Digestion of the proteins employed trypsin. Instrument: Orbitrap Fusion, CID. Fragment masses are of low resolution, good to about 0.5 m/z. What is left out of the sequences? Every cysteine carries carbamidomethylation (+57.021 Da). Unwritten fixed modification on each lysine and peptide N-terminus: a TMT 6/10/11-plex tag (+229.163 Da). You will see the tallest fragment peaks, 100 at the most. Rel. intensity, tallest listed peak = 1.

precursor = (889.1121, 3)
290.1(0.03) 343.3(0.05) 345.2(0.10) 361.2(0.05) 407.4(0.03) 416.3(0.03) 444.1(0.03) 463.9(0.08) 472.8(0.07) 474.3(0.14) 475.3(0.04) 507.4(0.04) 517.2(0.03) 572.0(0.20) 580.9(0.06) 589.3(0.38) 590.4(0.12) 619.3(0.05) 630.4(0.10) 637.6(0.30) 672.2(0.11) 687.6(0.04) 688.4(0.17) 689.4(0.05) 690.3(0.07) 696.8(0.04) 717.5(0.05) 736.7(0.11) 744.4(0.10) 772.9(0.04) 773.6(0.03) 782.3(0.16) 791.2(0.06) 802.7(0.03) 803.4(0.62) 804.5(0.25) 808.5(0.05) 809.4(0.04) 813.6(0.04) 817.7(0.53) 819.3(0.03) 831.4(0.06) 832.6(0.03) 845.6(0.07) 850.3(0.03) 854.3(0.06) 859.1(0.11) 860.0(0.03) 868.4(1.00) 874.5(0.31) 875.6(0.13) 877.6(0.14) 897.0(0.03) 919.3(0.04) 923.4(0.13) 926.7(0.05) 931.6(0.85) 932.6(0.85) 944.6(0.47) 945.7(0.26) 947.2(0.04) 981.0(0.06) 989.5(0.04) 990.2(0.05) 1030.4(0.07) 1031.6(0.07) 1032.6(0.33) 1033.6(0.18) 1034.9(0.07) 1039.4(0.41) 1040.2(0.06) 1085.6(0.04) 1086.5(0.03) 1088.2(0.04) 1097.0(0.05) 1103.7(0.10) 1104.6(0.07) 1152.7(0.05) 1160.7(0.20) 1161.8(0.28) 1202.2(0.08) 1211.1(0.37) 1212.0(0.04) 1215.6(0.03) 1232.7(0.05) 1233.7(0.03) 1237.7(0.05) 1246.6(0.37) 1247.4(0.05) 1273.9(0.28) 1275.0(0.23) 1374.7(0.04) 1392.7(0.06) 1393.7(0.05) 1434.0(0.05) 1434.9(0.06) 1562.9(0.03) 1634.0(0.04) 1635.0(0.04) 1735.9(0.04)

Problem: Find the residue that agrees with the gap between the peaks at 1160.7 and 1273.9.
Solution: The spacing comes out at 113.2. That corresponds to leucine or isoleucine (L/I), residue mass 113.1.

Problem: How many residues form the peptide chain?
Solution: Residues: 23.

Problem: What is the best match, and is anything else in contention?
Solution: ISSINSISELCEATGADVDEVAR
ID confidence: 0.99

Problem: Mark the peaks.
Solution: b1 (343.3) | y3 (345.2) | y4 (474.3) | y4 iso1 (475.3) | y5 (589.3) | y5 iso1 (590.4) | b4 (630.4) | b10++ (637.6) | y6 (688.4) | y6 iso1 (689.4) | y13++ (696.8) | b11++ (717.5) | b5 or y14-H2O++ (744.4) | b12++ (782.3) | y7 (803.4) | y7 iso1 (804.5) | b13-H2O++ (808.5) | b6-H2O (813.6) | b13++ or y15++ (817.7) | b6 (831.4) | b6 iso1 (832.6) | b14-H2O++ (859.1) | b14++ (868.4) | y8 (874.5) | y8 iso1 (875.6) | b7-H2O (926.7) | y9 (931.6) | b7 (944.6) | b7 iso1 (945.7) | y10 (1032.6) | y10 iso1 (1033.6) | b18++ (1039.4) | y11-H2O (1085.6) | y11-H2O iso1 (1086.5) | y11 (1103.7) | y11 iso1 (1104.6) | b9 (1160.7) | y12-NH3 (1215.6) | y12 (1232.7) | y12 iso1 (1233.7) | b10 (1273.9) | b10 iso1 (1275.0) | y13 (1392.7) | y13 iso1 (1393.7) | b12 (1562.9) | b13 (1634.0)

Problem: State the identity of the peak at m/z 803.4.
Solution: You are looking at y7 at m/z 803.4, which corresponds to the last 7 residues (DVDEVAR), charge 1+.

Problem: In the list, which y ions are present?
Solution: y3, y4, y5, y6, y7, y8, y9, y10, y11, y12 and y13.

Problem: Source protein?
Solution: UDP-glucose 6-dehydrogenase (PAPYR_48, A0ABQ8UUQ9), residues 622 to 644; number of other genes with the same peptide: 1.

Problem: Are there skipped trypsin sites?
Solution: No, none.